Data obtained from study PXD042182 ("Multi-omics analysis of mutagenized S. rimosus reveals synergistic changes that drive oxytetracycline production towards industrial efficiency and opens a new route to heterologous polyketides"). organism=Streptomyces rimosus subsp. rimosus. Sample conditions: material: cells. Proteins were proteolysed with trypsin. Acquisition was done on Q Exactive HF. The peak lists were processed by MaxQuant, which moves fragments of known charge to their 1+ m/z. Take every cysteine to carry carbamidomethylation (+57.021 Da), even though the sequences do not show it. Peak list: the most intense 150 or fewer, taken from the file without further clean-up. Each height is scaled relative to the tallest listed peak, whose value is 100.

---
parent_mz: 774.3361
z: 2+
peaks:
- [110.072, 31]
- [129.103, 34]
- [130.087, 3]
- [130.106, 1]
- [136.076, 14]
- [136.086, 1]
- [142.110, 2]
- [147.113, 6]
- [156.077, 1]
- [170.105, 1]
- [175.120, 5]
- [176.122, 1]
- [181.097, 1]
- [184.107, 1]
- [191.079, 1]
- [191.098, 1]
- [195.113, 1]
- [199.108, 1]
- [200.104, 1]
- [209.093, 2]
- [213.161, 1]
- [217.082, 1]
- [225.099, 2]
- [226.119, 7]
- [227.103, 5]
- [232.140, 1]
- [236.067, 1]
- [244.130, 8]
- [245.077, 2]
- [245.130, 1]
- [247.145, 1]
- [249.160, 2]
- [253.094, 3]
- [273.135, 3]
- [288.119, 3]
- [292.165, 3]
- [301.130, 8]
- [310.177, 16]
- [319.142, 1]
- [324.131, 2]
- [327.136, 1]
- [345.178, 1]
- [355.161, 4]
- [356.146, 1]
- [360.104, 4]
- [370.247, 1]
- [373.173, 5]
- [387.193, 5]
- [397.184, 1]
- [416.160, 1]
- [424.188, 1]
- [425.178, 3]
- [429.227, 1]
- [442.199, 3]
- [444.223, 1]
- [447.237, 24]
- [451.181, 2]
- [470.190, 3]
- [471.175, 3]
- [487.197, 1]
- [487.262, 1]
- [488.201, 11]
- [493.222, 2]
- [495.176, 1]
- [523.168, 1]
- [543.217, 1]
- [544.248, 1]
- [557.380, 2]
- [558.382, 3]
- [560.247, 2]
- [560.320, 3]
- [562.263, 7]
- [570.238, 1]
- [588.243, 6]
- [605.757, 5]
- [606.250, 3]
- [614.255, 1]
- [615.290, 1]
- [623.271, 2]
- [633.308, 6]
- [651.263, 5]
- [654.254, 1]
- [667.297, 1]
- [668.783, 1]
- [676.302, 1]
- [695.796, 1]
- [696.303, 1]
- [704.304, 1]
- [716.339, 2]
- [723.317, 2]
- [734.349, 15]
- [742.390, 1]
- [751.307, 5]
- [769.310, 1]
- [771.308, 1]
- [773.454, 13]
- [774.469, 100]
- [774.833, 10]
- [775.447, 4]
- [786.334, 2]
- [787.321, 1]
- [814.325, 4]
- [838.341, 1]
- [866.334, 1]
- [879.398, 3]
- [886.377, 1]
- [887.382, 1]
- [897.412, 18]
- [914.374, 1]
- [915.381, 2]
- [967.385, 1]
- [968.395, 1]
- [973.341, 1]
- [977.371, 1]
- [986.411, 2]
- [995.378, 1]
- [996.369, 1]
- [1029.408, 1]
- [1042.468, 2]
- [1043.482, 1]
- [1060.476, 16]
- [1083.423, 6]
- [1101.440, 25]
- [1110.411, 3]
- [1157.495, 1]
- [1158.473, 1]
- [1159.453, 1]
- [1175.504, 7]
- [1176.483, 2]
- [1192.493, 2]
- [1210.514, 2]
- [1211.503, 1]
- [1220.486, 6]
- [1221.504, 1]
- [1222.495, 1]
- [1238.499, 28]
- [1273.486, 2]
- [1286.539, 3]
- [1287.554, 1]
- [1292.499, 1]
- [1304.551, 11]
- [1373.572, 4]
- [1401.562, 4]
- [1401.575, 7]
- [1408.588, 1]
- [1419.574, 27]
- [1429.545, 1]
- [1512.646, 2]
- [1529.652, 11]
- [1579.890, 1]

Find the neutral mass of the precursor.
In daltons, 1546.658, from (m/z − 1.00728) × 2.

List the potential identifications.
KDEDYYTADHYK (confidence 99%)

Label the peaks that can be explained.
y1-H2O = 129.103, imm(H) = 110.072, b10 = 1238.499, y11 = 1419.574, b9 = 1101.440, y3 = 447.237, y7 = 897.412, y2 = 310.177, y8 = 1060.476, y6 = 734.349, imm(Y) = 136.076, b4 = 488.201, y10 = 1304.551, int. HY = 301.130, b2 = 244.130, b2-H2O = 226.119, y4 = 562.263, y9 = 1175.504, b9-H2O = 1083.423, y1 = 147.113, b10-H2O = 1220.486, b2-NH3 = 227.103, b5 = 651.263, b3 = 373.173, b6 = 814.325, b3-H2O = 355.161, b11 = 1401.562, a11 = 1373.572, int. DED = 360.104, int. HY-CO = 273.135, b4-H2O = 470.190, y7-H2O = 879.398, int. TAD = 288.119, b4-NH3 = 471.175, y10-H2O = 1286.539, int. DH = 253.094, y1-NH3 = 130.087, y2-H2O = 292.165, int. TADH = 425.178, a5 = 623.271, int. YTAD = 451.181, int. DE = 245.077, a6 = 786.334, b7 = 915.381, y8-H2O = 1042.468, int. DH-CO = 225.099, y6-H2O = 716.339, b8 = 986.411, int. ADH = 324.131, y9-NH3 = 1158.473, int. DHY = 416.160, y1-H2O iso1 = 130.106, int. DEDY = 523.168, y10-H2O iso1 = 1287.554, b3-NH3 = 356.146, int. ADHY = 487.197, y3-H2O = 429.227, a7 = 887.382, y9-H2O = 1157.495, y5-H2O = 615.290, b8-H2O = 968.395, int. YY = 327.136, y4-H2O = 544.248, int. DE-CO = 217.082, a3 = 345.178

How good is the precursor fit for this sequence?
The theoretical m/z is 774.3361, which gives an error of 0.0 ppm.

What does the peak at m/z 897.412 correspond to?
The ion y7 accounts for m/z 897.412: the last 7 residues (YTADHYK), charge 1+.

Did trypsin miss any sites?
The sequence shows 1: after K1.